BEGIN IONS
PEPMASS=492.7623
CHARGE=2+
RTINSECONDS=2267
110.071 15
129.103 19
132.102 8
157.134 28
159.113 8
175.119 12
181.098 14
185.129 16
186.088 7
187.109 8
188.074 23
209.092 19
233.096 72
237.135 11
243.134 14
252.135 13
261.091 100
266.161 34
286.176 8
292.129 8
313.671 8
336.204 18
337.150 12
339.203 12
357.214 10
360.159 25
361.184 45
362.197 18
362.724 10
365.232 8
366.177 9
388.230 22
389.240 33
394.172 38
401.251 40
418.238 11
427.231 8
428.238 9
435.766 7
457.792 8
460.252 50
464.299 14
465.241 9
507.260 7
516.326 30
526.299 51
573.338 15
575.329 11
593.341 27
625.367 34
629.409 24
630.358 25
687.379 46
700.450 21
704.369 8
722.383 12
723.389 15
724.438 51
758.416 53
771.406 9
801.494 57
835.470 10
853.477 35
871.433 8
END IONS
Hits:
  MEVVHKEL [secure]
Modifications: none
Error: -1.0 ppm
Backbone bonds with an ion: 6 of 7
From protein: Protein downstream neighbor of Son (DONSON, Q9NYP3)
Protein's organism: Homo sapiens
Interpreted peaks: 110.071 (immonium H); 132.102 (y1); 233.096 (a2); 243.134 (y2-H2O); 261.091 (b2); 336.204 (int. VVH); 360.159 (b3); 362.724 (y6 2+); 365.232 (int. VHK); 389.240 (y3); 418.238 (y7-H2O 2+); 464.299 (int. VVHK); 526.299 (y4); 625.367 (y5); 724.438 (y6); 835.470 (y7-H2O); 853.477 (y7)
Probable co-eluting peptide: EPAGGLVGER (2+), giving 175.119 (y1); 361.184 (y3); 460.252 (y4); 573.338 (y5); 630.358 (y6); 687.379 (y7); 758.416 (y8)

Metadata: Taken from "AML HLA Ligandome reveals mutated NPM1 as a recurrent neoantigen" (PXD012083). Sample from Homo sapiens. Recorded for this sample: clinical group: acute myeloid leukemia; extract: HLA-bound peptides (immunoprecipitation). No protease step here; the peptides were measured undigested. MS2 fragmentation method: HCD.